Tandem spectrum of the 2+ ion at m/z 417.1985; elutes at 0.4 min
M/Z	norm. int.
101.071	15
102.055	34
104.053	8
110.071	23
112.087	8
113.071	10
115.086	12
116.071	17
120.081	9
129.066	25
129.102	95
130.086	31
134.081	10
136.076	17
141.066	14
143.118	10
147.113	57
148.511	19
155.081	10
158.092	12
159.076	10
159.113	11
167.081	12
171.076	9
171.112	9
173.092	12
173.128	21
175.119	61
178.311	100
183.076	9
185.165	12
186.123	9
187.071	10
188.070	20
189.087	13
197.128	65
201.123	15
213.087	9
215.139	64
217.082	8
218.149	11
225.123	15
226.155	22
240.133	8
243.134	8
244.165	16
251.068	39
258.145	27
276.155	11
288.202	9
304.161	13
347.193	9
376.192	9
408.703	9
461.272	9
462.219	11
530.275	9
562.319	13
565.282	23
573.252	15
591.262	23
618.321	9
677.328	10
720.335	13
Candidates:
* EIEDAEK - 0.50
* ELEDAEK - 0.50
The I/L forms fit the peaks equally well.
Measured neutral mass: 832.382 Da
Peak identities for the leading candidate:
102.055	a1
129.102	y1-H2O
130.086	y1-NH3
147.113	y1
215.139	a2
225.123	b2-H2O
243.134	b2
258.145	y2-H2O
276.155	y2
347.193	y3
462.219	y4
573.252	y5-H2O
591.262	y5

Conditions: Sample organism: Homo sapiens. The sample: material: frontal cortex; clinical group: Alzheimer disease; extract: sarkosyl-insoluble Tau fraction. Cleavage enzyme: trypsin. Tandem mass spectra were obtained on Orbitrap Fusion Lumos by means of HCD fragmentation.